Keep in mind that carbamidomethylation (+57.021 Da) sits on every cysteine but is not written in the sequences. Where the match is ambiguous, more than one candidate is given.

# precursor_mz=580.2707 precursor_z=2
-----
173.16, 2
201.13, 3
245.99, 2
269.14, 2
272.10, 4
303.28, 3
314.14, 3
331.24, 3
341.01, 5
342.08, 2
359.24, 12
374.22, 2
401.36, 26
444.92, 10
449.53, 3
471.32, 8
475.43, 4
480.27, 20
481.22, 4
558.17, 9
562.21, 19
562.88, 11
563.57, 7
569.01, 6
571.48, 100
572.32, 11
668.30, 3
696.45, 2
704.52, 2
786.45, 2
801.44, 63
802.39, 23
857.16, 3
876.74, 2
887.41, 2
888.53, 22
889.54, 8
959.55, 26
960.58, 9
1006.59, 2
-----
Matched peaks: 303.28 -> y3 | 374.22 -> y4 | 475.43 -> y5 | 704.52 -> y7 | 801.44 -> y8 | 401.36 -> y8(2+) | 888.53 -> y9 | 444.92 -> y9(2+) | 959.55 -> y10 | 480.27 -> y10(2+) | 201.13 -> b2 | 272.10 -> b3 | 359.24 -> b4 | 786.45 -> b8 | 471.32 -> y10-H2O(2+) | 668.30 -> b7-NH3 | 173.16 -> a2 | 331.24 -> a4 | 571.48 -> prec-H2O(2+) | 802.39 -> y8 M+1 | 889.54 -> y9 M+1 | 960.58 -> y10 M+1
Top candidate: AEASPNDTAGAR - 0.99
Calculated mass: 1158.5265 Da
Share of listed intensity explained: 79%
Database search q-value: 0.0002
Precursor neutral mass: 1158.527 Da

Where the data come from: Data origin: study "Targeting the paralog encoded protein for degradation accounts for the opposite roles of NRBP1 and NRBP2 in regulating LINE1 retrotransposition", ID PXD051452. Sample organism: Homo sapiens. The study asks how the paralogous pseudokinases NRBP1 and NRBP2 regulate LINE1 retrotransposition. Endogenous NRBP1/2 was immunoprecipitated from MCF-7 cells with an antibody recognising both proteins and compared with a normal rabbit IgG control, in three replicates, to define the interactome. Experimental condition: strain: MCF-7; material: cells; extract: immunoprecipitate, in-gel trypsin digest. The digesting enzyme was trypsin. MS2 resolution: low (0.5 m/z tolerance).